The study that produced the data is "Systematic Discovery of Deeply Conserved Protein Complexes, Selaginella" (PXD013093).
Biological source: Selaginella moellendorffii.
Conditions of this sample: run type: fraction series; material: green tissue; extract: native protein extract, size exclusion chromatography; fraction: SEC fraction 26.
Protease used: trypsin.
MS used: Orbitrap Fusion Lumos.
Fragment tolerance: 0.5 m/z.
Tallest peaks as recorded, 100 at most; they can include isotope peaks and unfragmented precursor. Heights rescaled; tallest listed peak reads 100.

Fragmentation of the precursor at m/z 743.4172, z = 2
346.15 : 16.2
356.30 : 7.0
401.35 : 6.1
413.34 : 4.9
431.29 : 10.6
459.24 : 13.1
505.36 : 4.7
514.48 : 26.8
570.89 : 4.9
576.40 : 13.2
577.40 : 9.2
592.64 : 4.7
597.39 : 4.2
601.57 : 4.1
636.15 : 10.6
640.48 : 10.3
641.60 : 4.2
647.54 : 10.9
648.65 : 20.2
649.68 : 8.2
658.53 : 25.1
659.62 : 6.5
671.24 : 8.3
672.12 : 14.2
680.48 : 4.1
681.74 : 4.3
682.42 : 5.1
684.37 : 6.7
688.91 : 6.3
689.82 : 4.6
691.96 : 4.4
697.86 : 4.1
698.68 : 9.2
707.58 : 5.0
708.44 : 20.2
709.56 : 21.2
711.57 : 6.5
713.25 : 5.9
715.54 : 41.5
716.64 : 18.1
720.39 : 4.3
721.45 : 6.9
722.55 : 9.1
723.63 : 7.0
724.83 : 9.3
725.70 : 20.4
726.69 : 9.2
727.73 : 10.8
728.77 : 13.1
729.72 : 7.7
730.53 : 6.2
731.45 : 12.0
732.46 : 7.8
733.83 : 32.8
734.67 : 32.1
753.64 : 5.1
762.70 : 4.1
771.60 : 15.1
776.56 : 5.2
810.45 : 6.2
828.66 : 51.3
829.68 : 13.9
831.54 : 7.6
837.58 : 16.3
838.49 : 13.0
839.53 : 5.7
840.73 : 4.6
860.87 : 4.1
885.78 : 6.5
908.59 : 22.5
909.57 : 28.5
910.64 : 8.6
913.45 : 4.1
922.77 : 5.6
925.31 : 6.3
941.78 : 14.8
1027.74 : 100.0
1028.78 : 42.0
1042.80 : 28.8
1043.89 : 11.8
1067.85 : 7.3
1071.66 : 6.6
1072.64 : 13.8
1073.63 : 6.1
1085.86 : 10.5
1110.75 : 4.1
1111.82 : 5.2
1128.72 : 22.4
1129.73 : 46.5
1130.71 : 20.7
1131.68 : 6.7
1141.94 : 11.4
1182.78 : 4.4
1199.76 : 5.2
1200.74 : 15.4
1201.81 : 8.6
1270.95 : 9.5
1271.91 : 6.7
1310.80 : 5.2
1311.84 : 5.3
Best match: SKEVTIIGGSIPER, probability 0.99
Elemental formula: C64H112N18O22
Monoisotopic mass: 1484.8199 Da
Error: -0.0 ppm
Intensity explained: 27%
Bonds covered: 11 of 13
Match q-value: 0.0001
Order not shown by the fragments: S1-K2
Fragment annotation:
  401.35 y3
  514.48 y4
  601.57 y5
  715.54 y7
  828.66 y8
  941.78 y9
  1042.80 y10
  1141.94 y11
  1270.95 y12
  636.15 y12 2+
  771.60 b7
  885.78 b9
  1085.86 b11
  1182.78 b12
  1311.84 b13
  753.64 b7-H2O
  1067.85 b11-H2O
  640.48 b6-H2O or y6-H2O
  658.53 y6 or b6
  716.64 y7 M+1
  829.68 y8 M+1
  1043.89 y10 M+1
  1271.91 y12 M+1